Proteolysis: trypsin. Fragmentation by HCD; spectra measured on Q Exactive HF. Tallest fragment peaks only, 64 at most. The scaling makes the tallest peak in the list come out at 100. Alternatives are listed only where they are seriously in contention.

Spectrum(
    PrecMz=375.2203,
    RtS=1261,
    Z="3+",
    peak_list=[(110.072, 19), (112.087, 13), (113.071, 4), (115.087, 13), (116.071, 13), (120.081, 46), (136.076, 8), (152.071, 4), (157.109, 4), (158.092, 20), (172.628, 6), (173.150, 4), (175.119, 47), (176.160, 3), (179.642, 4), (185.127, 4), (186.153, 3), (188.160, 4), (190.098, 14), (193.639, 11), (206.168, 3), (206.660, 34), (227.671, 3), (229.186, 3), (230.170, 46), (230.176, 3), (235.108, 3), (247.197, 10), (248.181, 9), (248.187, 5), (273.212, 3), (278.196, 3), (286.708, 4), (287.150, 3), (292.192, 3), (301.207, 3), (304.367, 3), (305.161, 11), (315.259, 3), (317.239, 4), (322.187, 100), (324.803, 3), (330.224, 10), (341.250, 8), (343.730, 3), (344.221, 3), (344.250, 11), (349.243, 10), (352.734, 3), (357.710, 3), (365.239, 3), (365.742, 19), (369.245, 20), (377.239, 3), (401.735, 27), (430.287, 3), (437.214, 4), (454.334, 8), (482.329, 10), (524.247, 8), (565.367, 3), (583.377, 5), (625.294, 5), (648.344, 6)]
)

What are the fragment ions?
Imm-R-NH3 at 112.09; Imm-F at 120.08; y1-H2O at 157.11; y1-NH3 at 158.09; y1 at 175.12; b1++ at 193.64; tag ion at 230.17; b3-NH3++ at 292.19; y2-NH3 at 305.16; y2 at 322.19; b4++ at 344.22; b5++ at 401.74; y3 at 437.21; b2-NH3 at 482.33; y4 at 524.25; b3-NH3 at 583.38; y5 at 625.29

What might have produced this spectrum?
(+229.16)-RITSDFR
How sure: confident, 99%

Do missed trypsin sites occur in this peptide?
1 altogether: after R1.